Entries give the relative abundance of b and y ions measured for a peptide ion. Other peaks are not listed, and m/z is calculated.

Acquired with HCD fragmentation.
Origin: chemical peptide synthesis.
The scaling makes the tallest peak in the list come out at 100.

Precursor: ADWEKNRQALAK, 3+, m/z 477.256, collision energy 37
147.113=100 (y1)
187.071=33 (b2)
218.150=74 (y2)
331.234=16 (y3)
343.719=3 (y6^2)
373.151=9 (b3)
400.741=19 (y7^2)
402.271=9 (y4)
450.720=7 (b7^2)
464.788=47 (y8^2)
502.193=3 (b4)
514.749=24 (b8^2)
529.309=62 (y9^2)
550.268=11 (b9^2)
606.810=5 (b10^2)
622.349=29 (y10^2)
679.862=20 (y11^2)
686.431=6 (y6)
800.474=42 (y7)
900.432=2 (b7)
928.569=27 (y8)
1028.491=7 (b8)
1057.611=23 (y9)
1099.528=4 (b9)
1212.612=4 (b10)

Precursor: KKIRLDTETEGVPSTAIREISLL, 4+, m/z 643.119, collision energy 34
129.102=53 (b2^2)
132.102=59 (y1)
245.186=18 (y2)
257.197=2 (b2)
332.218=3 (y3)
492.795=4 (b8^2)
543.319=11 (b9^2)
600.353=9 (y11^2)
607.841=13 (b10^2)
636.351=85 (b11^2)
685.886=100 (b12^2)
709.059=2 (b19^3)
730.446=3 (y6)
734.412=4 (b13^2)
754.493=3 (b6)
777.928=2 (b14^2)
828.452=2 (b15^2)
843.530=7 (y7)
914.567=4 (y8)
920.512=2 (b17^2)
984.584=5 (b8)
1015.615=4 (y9)
1085.631=2 (b9)
1102.647=4 (y10)
1163.142=3 (b21^2)
1199.699=4 (y11)
1214.674=2 (b10)
1271.695=6 (b11)
1370.764=7 (b12)

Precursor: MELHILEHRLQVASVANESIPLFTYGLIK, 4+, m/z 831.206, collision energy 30
147.113=26 (y1)
260.197=11 (y2)
430.302=7 (y4)
511.233=11 (b4)
526.313=42 (y9^2)
593.366=8 (y5)
624.317=15 (b5)
691.030=8 (b18^3)
694.413=24 (y6)
700.877=14 (b11^2)
737.401=11 (b6)
750.411=13 (b12^2)
785.930=14 (b13^2)
819.460=6 (y22^3)
829.446=35 (b14^2)
841.482=38 (y7)
878.980=30 (b15^2)
910.486=12 (b24^3)
914.499=52 (b16^2)
954.566=15 (y8)
971.520=36 (b17^2)
1025.565=8 (y19^2)
1036.041=22 (b18^2)
1051.619=100 (y9)
1079.557=28 (b19^2)
1272.688=6 (b10)